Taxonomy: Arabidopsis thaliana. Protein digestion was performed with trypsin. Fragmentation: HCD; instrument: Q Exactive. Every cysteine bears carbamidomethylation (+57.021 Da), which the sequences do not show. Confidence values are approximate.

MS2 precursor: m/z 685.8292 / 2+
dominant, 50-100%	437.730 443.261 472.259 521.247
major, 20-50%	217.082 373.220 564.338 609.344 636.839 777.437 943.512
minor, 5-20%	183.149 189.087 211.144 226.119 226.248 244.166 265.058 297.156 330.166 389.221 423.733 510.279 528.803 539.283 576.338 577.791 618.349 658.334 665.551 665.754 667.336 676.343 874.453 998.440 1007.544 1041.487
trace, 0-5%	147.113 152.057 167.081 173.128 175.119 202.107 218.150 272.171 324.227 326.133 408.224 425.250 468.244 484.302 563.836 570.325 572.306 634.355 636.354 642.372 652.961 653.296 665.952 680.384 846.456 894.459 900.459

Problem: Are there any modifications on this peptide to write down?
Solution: Yes, record phosphorylation on S5.

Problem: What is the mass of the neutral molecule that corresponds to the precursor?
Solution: M = (m/z − 1.00728) × 2 = 1369.644 Da.

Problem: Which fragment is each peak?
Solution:
y1: 175.119
y3: 373.220
y4: 510.279
y6: 680.384
y7: 777.437
y7²⁺: 389.221
y9: 1041.487
y9²⁺: 521.247
y10²⁺: 577.791
b2: 217.082
b3: 330.166
b9: 998.440
y8-H3PO4: 846.456
y8-H3PO4²⁺: 423.733
y9-H3PO4: 943.512
y9-H3PO4²⁺: 472.259
y10-H3PO4²⁺: 528.803
b9-H3PO4: 900.459
a2: 189.087
parent-H3PO4²⁺: 636.839
internal-IP-CO: 183.149
internal-IP: 211.144
internal-PS(ph): 265.058

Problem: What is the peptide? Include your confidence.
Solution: SEIPS(ph)PGLHPTR (99%)